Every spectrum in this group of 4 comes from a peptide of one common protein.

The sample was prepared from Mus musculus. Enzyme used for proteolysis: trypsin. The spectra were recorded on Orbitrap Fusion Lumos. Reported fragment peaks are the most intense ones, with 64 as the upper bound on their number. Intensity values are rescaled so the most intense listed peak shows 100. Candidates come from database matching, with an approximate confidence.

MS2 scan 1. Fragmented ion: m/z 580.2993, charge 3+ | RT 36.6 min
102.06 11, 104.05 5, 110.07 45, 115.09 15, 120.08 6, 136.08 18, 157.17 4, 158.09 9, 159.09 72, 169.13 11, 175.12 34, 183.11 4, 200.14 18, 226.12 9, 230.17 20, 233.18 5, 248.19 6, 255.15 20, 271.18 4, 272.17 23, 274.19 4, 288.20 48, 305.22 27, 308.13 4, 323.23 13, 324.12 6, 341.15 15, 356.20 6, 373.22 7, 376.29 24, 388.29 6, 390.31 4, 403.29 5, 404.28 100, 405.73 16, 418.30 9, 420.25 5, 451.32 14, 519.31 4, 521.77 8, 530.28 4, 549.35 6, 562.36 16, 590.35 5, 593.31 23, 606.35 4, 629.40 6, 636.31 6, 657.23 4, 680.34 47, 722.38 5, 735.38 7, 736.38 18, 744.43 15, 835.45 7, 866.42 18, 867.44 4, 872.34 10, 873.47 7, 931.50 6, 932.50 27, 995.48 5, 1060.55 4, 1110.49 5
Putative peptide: [TMTpro]-VPQDEWSGYTPR
Match probability: 99%
What each peak is: 102.06 -> Imm-E, 136.08 -> Imm-Y, 158.09 -> y1-NH3, 159.09 -> Imm-W, 175.12 -> y1, 226.12 -> int PQ, 255.15 -> y2-NH3, 272.17 -> y2, 305.22 -> intact tag, 308.13 -> int SGY, 341.15 -> int PQD, 356.20 -> y3-NH3, 373.22 -> y3, 376.29 -> a1, 404.28 -> b1, 593.31 -> y5, 629.40 -> b3, 680.34 -> y6, 744.43 -> b4, 866.42 -> y7, 873.47 -> b5, 1110.49 -> y9

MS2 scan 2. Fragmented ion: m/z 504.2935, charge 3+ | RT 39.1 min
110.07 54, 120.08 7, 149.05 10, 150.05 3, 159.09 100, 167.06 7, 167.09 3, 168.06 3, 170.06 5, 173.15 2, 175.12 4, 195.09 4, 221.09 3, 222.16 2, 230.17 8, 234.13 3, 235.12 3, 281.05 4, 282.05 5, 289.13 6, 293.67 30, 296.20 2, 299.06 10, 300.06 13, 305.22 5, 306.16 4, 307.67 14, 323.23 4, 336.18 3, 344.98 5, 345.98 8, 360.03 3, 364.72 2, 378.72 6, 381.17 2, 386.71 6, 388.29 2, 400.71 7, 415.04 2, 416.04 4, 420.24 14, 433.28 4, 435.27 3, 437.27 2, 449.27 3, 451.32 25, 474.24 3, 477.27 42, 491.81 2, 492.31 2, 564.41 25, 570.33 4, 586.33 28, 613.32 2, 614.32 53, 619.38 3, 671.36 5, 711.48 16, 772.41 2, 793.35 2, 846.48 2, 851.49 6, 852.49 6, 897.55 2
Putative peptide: [TMTpro]-DGHWFLK[TMTpro]
Match probability: 99%
What each peak is: 110.07 -> Imm-H, 120.08 -> Imm-F, 159.09 -> Imm-W, 167.09 -> int GH-CO, 195.09 -> int GH, 305.22 -> intact tag, 307.67 -> b3 2+, 381.17 -> int GHW, 400.71 -> b4 2+, 420.24 -> b1, 451.32 -> y1, 474.24 -> b5 2+, 477.27 -> b2, 564.41 -> y2, 586.33 -> a3, 614.32 -> b3, 711.48 -> y3, 897.55 -> y4

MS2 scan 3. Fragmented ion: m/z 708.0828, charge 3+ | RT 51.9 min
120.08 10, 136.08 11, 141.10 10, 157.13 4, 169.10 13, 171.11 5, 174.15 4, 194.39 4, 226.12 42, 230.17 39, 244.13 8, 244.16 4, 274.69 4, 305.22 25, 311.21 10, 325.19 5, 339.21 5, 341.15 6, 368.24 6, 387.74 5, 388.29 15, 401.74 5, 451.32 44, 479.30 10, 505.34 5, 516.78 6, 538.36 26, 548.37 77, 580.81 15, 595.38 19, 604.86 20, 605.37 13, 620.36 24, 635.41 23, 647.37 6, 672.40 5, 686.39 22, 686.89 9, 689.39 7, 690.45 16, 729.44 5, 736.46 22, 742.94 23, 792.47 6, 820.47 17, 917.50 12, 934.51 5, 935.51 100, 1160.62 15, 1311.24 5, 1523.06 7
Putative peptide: [TMTpro]-SLDSLDPAGLLTSPK[TMTpro]
Match probability: 99%
What each peak is: 141.10 -> int PA-CO, 169.10 -> int PA, 171.11 -> int GL, 226.12 -> int PAG, 274.69 -> y2 2+, 305.22 -> intact tag, 339.21 -> int PAGL, 341.15 -> int DPAG, 451.32 -> y1, 505.34 -> b2, 548.37 -> y2, 620.36 -> b3, 635.41 -> y3, 689.39 -> b4-H2O, 736.46 -> y4, 742.94 -> y12-H2O 2+, 820.47 -> b5, 917.50 -> b6-H2O, 935.51 -> b6, 1160.62 -> b9

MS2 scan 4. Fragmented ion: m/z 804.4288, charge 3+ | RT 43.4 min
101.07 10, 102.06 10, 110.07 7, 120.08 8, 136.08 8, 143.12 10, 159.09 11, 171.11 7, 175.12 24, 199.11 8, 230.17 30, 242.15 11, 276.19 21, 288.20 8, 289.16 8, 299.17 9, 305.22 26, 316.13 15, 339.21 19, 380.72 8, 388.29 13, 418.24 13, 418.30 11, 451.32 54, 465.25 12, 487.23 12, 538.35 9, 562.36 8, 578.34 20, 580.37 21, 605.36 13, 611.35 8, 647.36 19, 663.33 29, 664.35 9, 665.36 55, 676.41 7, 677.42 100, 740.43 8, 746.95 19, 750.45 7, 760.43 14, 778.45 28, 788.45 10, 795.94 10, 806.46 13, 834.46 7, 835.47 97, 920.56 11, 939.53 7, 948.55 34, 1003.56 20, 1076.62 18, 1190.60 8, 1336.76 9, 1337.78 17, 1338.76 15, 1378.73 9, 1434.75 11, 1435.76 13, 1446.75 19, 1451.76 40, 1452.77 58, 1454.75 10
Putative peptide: [TMTpro]-C[Carbamidomethyl]LSIGIQVDDAEEPEK[TMTpro]
Match probability: 99%
What each peak is: 101.07 -> Imm-Q, 102.06 -> Imm-E, 143.12 -> int IG-CO, 171.11 -> int IG, 242.15 -> int IQ, 299.17 -> int GIQ, 305.22 -> intact tag, 339.21 -> y3 2+, 451.32 -> y1, 465.25 -> b1, 562.36 -> y2-H2O, 578.34 -> b2, 580.37 -> y2, 647.36 -> b3-H2O, 665.36 -> b3, 677.42 -> y3, 750.45 -> a4, 760.43 -> b4-H2O, 778.45 -> b4, 788.45 -> y4-H2O, 806.46 -> y4, 835.47 -> b5, 920.56 -> a6, 948.55 -> b6, 1076.62 -> b7

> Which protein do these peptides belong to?
Disks large-associated protein 1 (Dlgap1, Q9D415).

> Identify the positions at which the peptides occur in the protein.
VPQDEWSGYTPR (326-337), SLDSLDPAGLLTSPK (425-439), CLSIGIQVDDAEEPEK (664-679), DGHWFLK (807-813).

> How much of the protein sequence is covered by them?
50 of 992 residues (5%).